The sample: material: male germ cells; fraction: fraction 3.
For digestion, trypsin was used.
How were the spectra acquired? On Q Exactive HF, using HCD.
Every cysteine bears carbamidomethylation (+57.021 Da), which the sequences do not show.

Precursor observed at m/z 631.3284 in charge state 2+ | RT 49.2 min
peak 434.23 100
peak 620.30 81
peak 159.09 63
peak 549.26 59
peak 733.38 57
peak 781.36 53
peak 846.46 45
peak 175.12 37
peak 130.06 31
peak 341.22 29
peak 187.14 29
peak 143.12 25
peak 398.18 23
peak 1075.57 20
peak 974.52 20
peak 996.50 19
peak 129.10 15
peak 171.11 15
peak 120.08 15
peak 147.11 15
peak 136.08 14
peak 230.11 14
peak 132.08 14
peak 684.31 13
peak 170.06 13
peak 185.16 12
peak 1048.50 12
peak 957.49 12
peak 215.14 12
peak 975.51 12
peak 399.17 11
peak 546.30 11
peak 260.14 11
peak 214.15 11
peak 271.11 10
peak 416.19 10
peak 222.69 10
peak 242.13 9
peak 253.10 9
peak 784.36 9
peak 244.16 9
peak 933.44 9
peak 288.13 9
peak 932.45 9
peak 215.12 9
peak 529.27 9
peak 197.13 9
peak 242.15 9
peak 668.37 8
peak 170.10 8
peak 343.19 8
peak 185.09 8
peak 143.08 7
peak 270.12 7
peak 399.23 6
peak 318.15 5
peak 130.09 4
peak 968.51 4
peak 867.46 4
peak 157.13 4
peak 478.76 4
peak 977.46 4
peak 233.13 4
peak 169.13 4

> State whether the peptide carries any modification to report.
Yep: deamidation on N7.

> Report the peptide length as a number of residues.
11 residues.

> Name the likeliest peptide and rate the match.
{"WTQLLAN[+0.9840]SATR": "99%"}

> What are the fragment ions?
y4+	434.23
y6+	620.30
immonium W	159.09
y5+	549.26
y7+	733.38
y8+	846.46
y1+	175.12
b3-H2O+	398.18
y10+	1075.57
y9+	974.52
int. TQ	230.11
y9-NH3+	957.49
b3-NH3+	399.17
a2+	260.14
int. QL-CO	214.15
b3+	416.19
b2+	288.13
b4+	529.27
int. QL	242.15
int. TQL	343.19
b2-H2O+	270.12
y9-H2O++	478.76

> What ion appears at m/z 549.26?
The peak at m/z 549.26 comes from y5+, that is, the last 5 residues (NSATR), charge 1+.

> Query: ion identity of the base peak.
m/z: 434.23 | Ion: y4+ | Description: the last 4 residues (SATR), charge 1+

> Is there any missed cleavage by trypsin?
None were missed.

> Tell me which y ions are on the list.
y1, y4, y5, y6, y7, y8, y9 and y10.